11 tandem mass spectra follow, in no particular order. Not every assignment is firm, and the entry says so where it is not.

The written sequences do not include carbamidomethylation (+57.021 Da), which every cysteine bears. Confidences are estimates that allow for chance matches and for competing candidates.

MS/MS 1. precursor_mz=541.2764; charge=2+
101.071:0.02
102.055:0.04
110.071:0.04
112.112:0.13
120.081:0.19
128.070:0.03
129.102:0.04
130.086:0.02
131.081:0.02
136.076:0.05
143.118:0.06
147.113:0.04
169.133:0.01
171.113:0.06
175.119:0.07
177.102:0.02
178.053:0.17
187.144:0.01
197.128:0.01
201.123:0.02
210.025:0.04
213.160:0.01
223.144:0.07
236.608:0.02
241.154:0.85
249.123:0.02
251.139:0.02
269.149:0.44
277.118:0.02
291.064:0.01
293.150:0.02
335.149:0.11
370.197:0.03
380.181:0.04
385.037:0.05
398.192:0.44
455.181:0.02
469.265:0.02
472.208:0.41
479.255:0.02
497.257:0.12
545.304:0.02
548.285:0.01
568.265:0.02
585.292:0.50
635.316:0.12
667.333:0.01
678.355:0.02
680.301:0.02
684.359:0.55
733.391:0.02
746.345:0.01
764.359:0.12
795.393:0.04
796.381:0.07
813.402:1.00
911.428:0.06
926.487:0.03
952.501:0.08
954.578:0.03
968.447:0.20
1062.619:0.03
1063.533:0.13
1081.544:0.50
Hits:
#1 (+26.02)-ELEVIHCR [0.80]
Peak annotations:
- y1, 175.119
- y2, 335.149
- y3, 472.208
- y4, 585.292
- y4²⁺, 293.150
- y5, 684.359
- y6, 813.402
- y7, 926.487
- b2, 269.149
- b3, 398.192
- b4, 497.257
- y3-NH3, 455.181
- y4-NH3, 568.265
- y5-NH3, 667.333
- y6-H2O, 795.393
- y6-NH3, 796.381
- b2-H2O, 251.139
- b3-H2O, 380.181
- b4-H2O, 479.255
- a1, 128.070
- a2, 241.154
- a3, 370.197
- a4, 469.265
- parent, 1081.544
- internal-VI, 213.160
- E immonium, 102.055
- H immonium, 110.071

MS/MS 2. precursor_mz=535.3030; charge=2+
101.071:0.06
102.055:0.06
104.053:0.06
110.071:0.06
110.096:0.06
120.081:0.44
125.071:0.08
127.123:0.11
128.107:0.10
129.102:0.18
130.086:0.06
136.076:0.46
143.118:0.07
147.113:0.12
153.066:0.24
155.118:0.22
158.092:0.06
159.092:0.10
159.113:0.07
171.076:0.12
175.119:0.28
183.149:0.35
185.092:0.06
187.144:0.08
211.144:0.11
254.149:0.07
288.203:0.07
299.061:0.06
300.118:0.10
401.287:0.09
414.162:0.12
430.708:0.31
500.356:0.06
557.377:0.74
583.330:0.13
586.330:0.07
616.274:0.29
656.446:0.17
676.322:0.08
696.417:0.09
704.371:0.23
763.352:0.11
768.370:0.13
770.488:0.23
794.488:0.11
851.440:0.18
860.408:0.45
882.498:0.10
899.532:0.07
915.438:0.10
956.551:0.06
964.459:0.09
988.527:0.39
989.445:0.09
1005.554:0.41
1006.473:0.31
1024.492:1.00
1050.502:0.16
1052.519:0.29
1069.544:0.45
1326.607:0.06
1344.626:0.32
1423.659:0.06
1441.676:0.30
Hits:
#1 VSWLASHIR as its M+1 isotope [0.80]
Peak annotations:
- y1, 175.119
- y2, 288.203
- y5, 583.330
- y6, 696.417
- y7, 882.498
- y1-NH3, 158.092
- a2, 159.113
- H immonium, 110.071
- W immonium, 159.092

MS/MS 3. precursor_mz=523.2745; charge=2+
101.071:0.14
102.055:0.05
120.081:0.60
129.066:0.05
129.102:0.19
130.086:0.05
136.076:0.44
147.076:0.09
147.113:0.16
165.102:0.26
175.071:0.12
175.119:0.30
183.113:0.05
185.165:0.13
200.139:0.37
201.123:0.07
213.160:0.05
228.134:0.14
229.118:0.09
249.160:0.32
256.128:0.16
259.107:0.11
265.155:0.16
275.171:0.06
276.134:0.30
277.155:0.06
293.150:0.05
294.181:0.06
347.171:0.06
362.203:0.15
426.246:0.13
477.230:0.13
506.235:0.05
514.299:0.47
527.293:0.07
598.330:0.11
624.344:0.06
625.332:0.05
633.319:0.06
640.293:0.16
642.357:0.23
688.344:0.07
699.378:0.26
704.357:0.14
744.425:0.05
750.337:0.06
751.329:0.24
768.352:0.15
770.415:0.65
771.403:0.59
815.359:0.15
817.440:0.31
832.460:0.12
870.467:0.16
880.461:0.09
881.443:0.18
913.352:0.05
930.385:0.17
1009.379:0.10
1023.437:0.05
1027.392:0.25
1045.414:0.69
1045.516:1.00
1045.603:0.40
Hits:
#1 SSVEQPLER as its M+1 isotope [0.90]
Peak annotations:
- y1, 175.119
- y4, 514.299
- y5, 642.357
- y6, 771.403
- y7, 870.467
- b2, 175.071
- y5-H2O, 624.344
- y5-NH3, 625.332
- b3-H2O, 256.128
- a2, 147.076
- Q immonium, 101.071
- E immonium, 102.055
Probably co-isolated: FQATATPGPR/2 at m/z 523.27, with b2 276.134, b3 347.171, y4 426.246, y5 527.293, y6 598.330, y7 699.378, y8 770.415

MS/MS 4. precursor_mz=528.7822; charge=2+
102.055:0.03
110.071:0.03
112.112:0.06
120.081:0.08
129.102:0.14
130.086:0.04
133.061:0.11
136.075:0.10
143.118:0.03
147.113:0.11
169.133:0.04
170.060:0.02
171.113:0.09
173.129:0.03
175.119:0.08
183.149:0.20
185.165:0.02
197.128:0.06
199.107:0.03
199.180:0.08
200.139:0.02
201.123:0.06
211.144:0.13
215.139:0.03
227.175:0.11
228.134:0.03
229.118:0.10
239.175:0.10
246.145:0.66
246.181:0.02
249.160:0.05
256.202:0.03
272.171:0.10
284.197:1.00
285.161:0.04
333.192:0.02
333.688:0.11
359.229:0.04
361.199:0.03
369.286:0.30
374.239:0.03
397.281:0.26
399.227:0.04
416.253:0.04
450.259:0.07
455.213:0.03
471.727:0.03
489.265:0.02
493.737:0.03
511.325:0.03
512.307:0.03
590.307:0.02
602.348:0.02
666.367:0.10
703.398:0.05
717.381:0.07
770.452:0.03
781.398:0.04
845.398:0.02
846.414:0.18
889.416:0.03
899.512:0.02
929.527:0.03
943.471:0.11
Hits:
#1 (+26.02)-LAEDIDGAVK [0.45]
Peak annotations:
- y1, 147.113
- y2, 246.181
- y4, 374.239
- y5, 489.265
- y6, 602.348
- y7, 717.381
- y8, 846.414
- b2, 211.144
- b4, 455.213
- y1-H2O, 129.102
- y1-NH3, 130.086
- a1, 112.112
- a2, 183.149
- E immonium, 102.055

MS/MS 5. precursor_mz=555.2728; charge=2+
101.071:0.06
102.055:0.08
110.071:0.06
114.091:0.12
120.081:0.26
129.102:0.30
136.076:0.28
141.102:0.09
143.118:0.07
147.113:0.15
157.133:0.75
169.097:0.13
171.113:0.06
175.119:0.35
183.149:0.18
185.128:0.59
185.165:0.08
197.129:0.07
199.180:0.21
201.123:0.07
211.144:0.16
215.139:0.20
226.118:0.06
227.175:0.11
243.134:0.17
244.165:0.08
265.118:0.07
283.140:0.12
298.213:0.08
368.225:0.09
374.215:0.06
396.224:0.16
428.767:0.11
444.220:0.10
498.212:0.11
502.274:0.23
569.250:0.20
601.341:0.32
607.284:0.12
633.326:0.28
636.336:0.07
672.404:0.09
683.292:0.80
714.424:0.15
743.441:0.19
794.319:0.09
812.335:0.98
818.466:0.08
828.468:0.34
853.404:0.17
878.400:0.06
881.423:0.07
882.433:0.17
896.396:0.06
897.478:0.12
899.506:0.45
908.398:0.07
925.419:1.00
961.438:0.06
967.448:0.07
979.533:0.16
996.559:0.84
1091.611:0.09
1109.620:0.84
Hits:
#1 ALLQ(+0.98)NACYR [0.99]
Peak annotations:
- y1, 175.119
- y3, 498.212
- y4, 569.250
- y5, 683.292
- y6, 812.335
- y7, 925.419
- b2, 185.128
- b3, 298.213
- y7-NH3, 908.398
- a2, 157.133
- Y immonium, 136.076

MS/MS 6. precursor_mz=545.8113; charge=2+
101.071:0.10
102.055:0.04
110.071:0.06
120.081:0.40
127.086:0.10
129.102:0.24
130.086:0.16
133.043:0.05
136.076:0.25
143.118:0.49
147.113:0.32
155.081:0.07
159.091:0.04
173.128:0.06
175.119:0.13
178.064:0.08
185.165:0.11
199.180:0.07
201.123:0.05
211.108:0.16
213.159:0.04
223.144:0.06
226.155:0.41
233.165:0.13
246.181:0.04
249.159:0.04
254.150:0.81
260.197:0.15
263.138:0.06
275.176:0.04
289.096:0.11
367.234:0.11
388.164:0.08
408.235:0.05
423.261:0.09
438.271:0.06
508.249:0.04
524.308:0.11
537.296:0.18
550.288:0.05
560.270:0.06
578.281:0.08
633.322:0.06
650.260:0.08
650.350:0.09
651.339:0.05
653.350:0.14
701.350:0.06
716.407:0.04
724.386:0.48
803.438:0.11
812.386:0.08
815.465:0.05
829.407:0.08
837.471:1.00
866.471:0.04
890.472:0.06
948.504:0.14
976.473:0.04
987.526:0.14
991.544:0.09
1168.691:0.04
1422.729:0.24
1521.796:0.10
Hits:
#1 (+26.02)-VQLAETYLK [0.85]
Peak annotations:
- y1, 147.113
- y2, 260.197
- y3, 423.261
- y4, 524.308
- y5, 653.350
- y6, 724.386
- y7, 837.471
- b2, 254.150
- b3, 367.234
- b4, 438.271
- y1-H2O, 129.102
- y1-NH3, 130.086
- y8-NH3, 948.504
- b5-NH3, 550.288
- b6-H2O, 650.350
- b6-NH3, 651.339
- a2, 226.155
- parent-NH3²⁺, 537.296
- Q immonium, 101.071
- E immonium, 102.055
- Y immonium, 136.076

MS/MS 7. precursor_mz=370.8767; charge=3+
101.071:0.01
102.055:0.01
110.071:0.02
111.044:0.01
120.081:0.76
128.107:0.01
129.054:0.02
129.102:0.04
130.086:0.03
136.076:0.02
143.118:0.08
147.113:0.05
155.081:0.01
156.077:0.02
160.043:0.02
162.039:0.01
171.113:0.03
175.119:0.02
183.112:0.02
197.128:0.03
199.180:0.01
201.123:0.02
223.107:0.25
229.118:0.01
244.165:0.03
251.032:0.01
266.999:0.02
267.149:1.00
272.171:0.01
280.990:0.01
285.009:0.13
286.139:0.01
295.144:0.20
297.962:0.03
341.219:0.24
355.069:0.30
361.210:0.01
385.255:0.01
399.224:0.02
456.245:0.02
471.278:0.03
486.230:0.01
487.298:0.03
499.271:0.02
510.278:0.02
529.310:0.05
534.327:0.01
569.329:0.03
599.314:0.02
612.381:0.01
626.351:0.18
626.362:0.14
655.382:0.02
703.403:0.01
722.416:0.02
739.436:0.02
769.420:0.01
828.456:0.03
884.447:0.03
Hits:
#1 LLNDGKAPSPV [0.75]
Peak annotations:
- y4, 399.224
- y7, 655.382
- y9, 884.447
- y10²⁺, 499.271
- b3, 341.219
- b4, 456.245
- y2-H2O, 197.128
- a2, 199.180

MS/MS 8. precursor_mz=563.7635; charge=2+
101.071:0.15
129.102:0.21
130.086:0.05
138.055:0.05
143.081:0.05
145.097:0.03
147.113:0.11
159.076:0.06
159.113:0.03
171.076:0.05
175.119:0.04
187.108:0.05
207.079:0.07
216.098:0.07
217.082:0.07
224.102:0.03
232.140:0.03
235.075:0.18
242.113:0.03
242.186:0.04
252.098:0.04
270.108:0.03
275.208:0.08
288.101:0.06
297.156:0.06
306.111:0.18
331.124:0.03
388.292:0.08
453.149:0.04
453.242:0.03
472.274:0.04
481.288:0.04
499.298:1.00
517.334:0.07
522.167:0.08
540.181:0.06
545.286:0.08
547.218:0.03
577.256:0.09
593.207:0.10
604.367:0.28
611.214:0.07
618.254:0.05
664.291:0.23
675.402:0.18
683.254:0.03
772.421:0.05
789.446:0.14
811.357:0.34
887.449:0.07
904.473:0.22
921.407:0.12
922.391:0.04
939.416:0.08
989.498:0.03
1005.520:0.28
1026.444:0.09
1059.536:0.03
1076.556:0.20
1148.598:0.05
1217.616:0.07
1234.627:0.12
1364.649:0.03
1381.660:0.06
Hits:
#1 VSQFSSEEGR as its M+1 isotope [0.99]
Peak annotations:
- y1, 175.119
- y2, 232.140
- y5, 577.256
- y6, 664.291
- y7, 811.357
- y8, 939.416
- y9, 1026.444
- b2, 187.108
- y8-H2O, 921.407
- y8-NH3, 922.391
- b3-H2O, 297.156
- a2, 159.113
- Q immonium, 101.071

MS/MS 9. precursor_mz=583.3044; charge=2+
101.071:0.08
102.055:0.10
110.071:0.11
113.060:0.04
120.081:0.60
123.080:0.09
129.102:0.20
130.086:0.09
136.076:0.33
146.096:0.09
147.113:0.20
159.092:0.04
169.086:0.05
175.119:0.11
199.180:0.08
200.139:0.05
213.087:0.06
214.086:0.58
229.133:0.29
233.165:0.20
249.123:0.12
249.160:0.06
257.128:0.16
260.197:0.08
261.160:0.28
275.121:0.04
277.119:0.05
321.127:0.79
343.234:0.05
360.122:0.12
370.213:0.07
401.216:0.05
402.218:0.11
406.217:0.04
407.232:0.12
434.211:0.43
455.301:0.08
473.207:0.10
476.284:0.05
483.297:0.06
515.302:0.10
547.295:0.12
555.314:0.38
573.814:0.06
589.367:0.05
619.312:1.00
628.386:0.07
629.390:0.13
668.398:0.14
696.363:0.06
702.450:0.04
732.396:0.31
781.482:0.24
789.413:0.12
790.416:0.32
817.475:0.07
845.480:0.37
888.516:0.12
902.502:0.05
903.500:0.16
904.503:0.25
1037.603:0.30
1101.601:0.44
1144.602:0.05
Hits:
#1 (+42.01)-FMIIPDM(+15.99)LK [0.80]
Peak annotations:
- y1, 147.113
- y2, 260.197
- y3, 407.232
- y5, 619.312
- y6, 732.396
- y7, 845.480
- b2, 321.127
- b3, 434.211
- b4, 547.295
- y1-H2O, 129.102
- y1-NH3, 130.086
- y3-CH4SO, 343.234
- y5-CH4SO, 555.314
- y6-CH4SO, 668.398
- y7-CH4SO, 781.482
- a3, 406.217
- internal-PDM(+15.99), 360.122
- internal-IPDM(+15.99), 473.207
- F immonium, 120.081

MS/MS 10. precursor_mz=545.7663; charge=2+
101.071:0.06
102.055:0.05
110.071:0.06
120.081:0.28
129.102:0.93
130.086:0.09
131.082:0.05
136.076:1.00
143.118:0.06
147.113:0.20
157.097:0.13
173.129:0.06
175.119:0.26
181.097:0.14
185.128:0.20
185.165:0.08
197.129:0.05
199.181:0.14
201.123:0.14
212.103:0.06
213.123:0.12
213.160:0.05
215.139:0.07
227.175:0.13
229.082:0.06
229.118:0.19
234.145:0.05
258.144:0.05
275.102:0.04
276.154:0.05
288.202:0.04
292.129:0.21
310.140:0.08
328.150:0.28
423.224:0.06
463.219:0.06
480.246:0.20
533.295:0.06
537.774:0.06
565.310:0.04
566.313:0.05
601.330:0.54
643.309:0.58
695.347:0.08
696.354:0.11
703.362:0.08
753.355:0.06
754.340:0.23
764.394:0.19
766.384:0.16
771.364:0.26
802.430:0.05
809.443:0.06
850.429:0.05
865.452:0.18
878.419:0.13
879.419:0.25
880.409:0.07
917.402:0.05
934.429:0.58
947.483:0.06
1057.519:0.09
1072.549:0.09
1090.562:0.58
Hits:
#1 GVYQYGFEK [0.99]
Peak annotations:
- y1, 147.113
- y2, 276.154
- y3, 423.224
- y4, 480.246
- y5, 643.309
- y6, 771.364
- y7, 934.429
- b2, 157.097
- y1-NH3, 130.086
- y2-H2O, 258.144
- y4-NH3, 463.219
- y6-H2O, 753.355
- y6-NH3, 754.340
- y7-NH3, 917.402
- a2, 129.102
- internal-YQ, 292.129
- Q immonium, 101.071
- E immonium, 102.055
- F immonium, 120.081
- Y immonium, 136.076

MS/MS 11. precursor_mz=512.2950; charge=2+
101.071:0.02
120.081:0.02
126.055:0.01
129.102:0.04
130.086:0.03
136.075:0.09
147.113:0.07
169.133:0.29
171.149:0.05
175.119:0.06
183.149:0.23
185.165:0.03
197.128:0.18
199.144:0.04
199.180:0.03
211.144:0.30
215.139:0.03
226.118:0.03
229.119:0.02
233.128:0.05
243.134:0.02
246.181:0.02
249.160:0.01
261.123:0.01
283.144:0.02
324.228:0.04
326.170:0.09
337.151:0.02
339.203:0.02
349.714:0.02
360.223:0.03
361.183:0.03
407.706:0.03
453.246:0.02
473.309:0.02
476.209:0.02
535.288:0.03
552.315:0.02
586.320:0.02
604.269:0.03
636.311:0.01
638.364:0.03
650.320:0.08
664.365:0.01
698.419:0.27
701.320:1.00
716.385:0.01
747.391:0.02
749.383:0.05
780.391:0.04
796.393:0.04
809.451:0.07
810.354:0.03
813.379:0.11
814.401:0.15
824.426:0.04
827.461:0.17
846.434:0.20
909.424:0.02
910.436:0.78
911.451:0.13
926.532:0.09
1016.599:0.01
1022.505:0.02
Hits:
#1 PVEPQINVK [0.99]
Peak annotations:
- y1, 147.113
- y2, 246.181
- y3, 360.223
- y4, 473.309
- y6, 698.419
- y6²⁺, 349.714
- y7, 827.461
- y8, 926.532
- b2, 197.128
- b3, 326.170
- b6, 664.365
- y1-H2O, 129.102
- y1-NH3, 130.086
- y7-H2O, 809.451
- a2, 169.133
- internal-PQI, 339.203
- internal-PQIN, 453.246
- internal-PQINV, 552.315
- Q immonium, 101.071

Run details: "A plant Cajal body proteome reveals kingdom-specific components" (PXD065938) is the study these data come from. The sample comes from Nicotiana benthamiana. Proteolysis was carried out with trypsin. Processing: isotope clusters collapsed and converted to charge 1; other peaks left as measured.